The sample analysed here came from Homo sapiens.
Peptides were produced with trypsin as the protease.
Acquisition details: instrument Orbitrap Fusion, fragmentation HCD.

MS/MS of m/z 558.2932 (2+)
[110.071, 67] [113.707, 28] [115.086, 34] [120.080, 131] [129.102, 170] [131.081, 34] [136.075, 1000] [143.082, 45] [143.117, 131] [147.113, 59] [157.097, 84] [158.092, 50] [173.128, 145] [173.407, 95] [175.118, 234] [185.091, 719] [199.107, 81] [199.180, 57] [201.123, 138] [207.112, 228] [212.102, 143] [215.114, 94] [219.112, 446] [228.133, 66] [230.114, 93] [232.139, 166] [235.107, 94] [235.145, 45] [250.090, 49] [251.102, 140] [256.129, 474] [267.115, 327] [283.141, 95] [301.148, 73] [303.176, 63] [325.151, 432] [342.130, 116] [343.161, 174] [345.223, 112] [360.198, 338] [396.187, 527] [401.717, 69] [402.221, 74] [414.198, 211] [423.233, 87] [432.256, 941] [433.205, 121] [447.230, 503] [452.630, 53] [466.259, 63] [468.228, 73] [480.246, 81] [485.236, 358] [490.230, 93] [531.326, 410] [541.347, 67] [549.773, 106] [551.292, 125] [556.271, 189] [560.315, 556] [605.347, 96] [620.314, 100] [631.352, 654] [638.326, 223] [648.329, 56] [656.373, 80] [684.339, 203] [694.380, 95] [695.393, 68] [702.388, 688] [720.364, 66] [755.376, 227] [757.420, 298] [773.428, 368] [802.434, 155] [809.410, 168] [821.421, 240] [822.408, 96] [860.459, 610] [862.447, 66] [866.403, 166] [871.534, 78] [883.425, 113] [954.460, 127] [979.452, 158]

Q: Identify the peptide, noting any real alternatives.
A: LGEGGAQASLGR
Est. probability: 0.95
Also possible: none

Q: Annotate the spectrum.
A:
m/z 143.12: a2
m/z 158.09: y1-NH3
m/z 175.12: y1
m/z 215.11: y2-NH3
m/z 232.14: y2
m/z 345.22: y3
m/z 396.19: b5-H2O
m/z 414.20: b5
m/z 432.26: y4
m/z 485.24: b6
m/z 549.77: precursor-NH3(2+)
m/z 631.35: y6
m/z 684.34: b8
m/z 702.39: y7
Further peaks fit a co-eluting peptide: YAQAGFEGFK/2 at m/z 559.27, with y1 147.11, b2 235.11, y4 480.25, y7 755.38, y8 883.43, y9 954.46